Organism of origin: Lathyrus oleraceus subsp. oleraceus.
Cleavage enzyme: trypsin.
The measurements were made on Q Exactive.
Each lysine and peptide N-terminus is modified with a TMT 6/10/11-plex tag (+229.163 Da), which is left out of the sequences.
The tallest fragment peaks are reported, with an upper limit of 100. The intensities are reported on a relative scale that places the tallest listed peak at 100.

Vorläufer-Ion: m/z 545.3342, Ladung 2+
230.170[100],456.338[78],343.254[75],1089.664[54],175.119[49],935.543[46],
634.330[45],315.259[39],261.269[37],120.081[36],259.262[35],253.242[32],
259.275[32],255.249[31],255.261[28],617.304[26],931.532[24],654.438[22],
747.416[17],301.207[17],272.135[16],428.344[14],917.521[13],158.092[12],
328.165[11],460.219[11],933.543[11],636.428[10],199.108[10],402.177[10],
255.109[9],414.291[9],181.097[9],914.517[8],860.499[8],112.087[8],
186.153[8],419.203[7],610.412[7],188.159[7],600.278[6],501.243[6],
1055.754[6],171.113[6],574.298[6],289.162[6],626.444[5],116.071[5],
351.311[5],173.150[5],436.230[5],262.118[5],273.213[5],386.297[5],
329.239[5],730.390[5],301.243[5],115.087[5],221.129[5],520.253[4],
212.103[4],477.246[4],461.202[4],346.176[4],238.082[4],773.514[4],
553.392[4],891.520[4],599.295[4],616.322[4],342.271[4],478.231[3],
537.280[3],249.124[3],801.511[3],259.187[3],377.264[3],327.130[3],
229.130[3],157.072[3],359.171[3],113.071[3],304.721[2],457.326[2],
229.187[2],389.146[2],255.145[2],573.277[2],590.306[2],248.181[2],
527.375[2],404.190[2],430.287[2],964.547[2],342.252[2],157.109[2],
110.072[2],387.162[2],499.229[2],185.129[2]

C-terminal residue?
Arginine, written R.

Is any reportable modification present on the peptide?
No modification to report.

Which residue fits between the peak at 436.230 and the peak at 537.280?
gap=101.050; residue=threonine (T); residue mass=101.048

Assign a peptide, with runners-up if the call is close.
LIPTFNR (99%)

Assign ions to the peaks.
230.170 -> tag ion; 456.338 -> b2; 343.254 -> b1; 1089.664 -> precursor; 175.119 -> y1; 634.330 -> y5; 315.259 -> a1; 120.081 -> Imm-F; 617.304 -> y5-17; 654.438 -> b4; 747.416 -> y6; 272.135 -> y2-17; 428.344 -> a2; 158.092 -> y1-17; 328.165 -> internal PTF-18; 460.219 -> internal PTFN; 636.428 -> b4-18; 112.087 -> Imm-R-17; 419.203 -> y3-17; 289.162 -> y2; 626.444 -> a4; 436.230 -> y3; 730.390 -> y6-17; 520.253 -> y4-17; 346.176 -> internal PTF; 773.514 -> a5; 553.392 -> b3; 616.322 -> y5-18; 537.280 -> y4; 801.511 -> b5; 157.109 -> y1-18

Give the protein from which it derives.
Protein groES (KIW84_073325, A0A9D4VQW3, Pisum sativum), residues 5 to 11.

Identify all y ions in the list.
y1, y2, y3, y4, y5 and y6.

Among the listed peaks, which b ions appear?
b1, b2, b3, b4 and b5.

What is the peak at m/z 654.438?
The ion at m/z 654.438 is b4, corresponding to the first 4 residues (LIPT), charge 1+.